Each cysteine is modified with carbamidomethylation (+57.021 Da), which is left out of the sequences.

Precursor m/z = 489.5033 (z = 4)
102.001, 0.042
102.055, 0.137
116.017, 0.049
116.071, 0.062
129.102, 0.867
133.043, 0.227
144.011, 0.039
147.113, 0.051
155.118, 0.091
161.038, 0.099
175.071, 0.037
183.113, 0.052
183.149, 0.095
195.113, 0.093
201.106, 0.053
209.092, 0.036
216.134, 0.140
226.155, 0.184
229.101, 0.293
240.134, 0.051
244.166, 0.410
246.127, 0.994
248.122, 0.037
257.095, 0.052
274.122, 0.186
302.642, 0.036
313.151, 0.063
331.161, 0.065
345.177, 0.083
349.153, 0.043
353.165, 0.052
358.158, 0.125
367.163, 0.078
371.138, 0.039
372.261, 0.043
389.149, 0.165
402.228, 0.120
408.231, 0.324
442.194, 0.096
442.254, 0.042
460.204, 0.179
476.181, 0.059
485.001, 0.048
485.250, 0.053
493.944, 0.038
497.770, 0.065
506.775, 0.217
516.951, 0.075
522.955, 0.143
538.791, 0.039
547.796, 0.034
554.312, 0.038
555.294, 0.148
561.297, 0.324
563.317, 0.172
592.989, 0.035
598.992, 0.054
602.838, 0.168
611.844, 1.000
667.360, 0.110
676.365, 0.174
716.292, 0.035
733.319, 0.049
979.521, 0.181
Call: CIDSKEPIERPEEKPK
Probability: 99%
Modifications: only the fixed ones | Error: +0.6 ppm | Source protein: Protein PRRC2C (PRRC2C, Q9Y520) | Protein positions: 953-968 | Neutral mass: 1953.984 Da
Annotated peaks:
immonium E	102.06
y(1)-H2O+	129.10
a(1)+	133.04
y(1)+	147.11
SK internal	216.13
y(2)-H2O+	226.16
y(2)+	244.17
a(2)+	246.13
b(2)+	274.12
b(5)++	302.64
DSK-H2O internal	313.15
DSK internal	331.16
SKE internal	345.18
b(6)-H2O++	358.16
b(6)++	367.16
b(3)-H2O+	371.14
y(3)+	372.26
b(3)+	389.15
y(10)+++	408.23
y(7)++	442.25
DSKE internal	460.20
b(4)+	476.18
precursor-H2O++++	485.00
precursor-NH3++++	485.25
y(12)+++	493.94
y(8)-H2O++	497.77
y(8)++	506.78
y(13)+++	522.96
y(9)-H2O++	554.31
y(14)+++	561.30
y(9)++	563.32
y(15)+++	598.99
y(10)-H2O++	602.84
y(10)++	611.84
y(11)-H2O++	667.36
y(11)++	676.37
b(6)-NH3+	716.29
b(6)+	733.32

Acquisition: The sample was taken from Homo sapiens. The study develops serial RNA interactome capture (serIC), repeated oligo-dT purification of UV-crosslinked poly(A) RNA-protein complexes, and applies it to nuclei of proliferating K562 cells to define the nuclear RNA-binding proteome. UV-crosslinked samples are compared with non-crosslinked controls across several replicate experiments. Whole proteomes of nuclear and cytoplasmic fractions are also measured for protein abundance. Sample conditions: strain: K562; material: cytoplasmic fraction; extract: total protein; method: nanoLC-MS/MS Q Exactive Plus, data-dependent. enzyme=trypsin. Fragmentation type: HCD.